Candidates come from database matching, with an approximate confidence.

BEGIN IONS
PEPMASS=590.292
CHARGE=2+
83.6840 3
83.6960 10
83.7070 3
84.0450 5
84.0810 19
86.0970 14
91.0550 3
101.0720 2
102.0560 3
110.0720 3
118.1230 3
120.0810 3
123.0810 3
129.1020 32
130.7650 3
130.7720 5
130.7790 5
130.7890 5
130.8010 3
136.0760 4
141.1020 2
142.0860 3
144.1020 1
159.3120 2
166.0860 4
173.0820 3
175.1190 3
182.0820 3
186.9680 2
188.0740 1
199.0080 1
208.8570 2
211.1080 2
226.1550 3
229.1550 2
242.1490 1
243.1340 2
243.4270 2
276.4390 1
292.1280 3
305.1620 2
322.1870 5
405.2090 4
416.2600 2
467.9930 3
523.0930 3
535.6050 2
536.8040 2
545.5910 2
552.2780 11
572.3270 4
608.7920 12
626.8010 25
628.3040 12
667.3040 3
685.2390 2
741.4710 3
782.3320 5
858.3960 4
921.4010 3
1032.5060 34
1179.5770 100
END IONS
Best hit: IQRDDTERF - very high, 99%
Monoisotopic mass: 1178.5680 Da
Intensity explained: 43%
Cleavages seen: 6 of 8
Source protein: Cytosolic purine 5'-nucleotidase (NT5C2, P49902)
Precursor neutral mass: 1178.569 Da
Stretches of unproven order: I1-Q2, T6-E7
Fragment ions:
| m/z | ion |
|---|---|
| 166.0860 | y1 |
| 322.1870 | y2 |
| 552.2780 | y4 |
| 667.3040 | y5 |
| 782.3320 | y6 |
| 242.1490 | b2 |
| 628.3040 | b5 |
| 858.3960 | b7 |
| 305.1620 | y2-NH3 |
| 921.4010 | y7-NH3 |
| 1179.5770 | prec |
| 84.0450 | imm(E-H2O) |
| 86.0970 | imm(L/I) |
| 101.0720 | imm(Q) |
| 102.0560 | imm(E) |
| 120.0810 | imm(F) |

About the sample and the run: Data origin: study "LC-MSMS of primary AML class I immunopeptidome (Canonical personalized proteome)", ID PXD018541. Sample source (organism): Homo sapiens. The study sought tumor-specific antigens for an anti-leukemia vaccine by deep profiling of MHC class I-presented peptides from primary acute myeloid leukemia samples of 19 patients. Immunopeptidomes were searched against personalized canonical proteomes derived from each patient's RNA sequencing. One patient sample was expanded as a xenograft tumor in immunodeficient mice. Sample conditions: material: leukemic blasts; clinical group: acute myeloid leukemia; extract: MHC class I peptides. Which protease was used? None; the peptides were measured undigested. Instrument used: Q Exactive HF.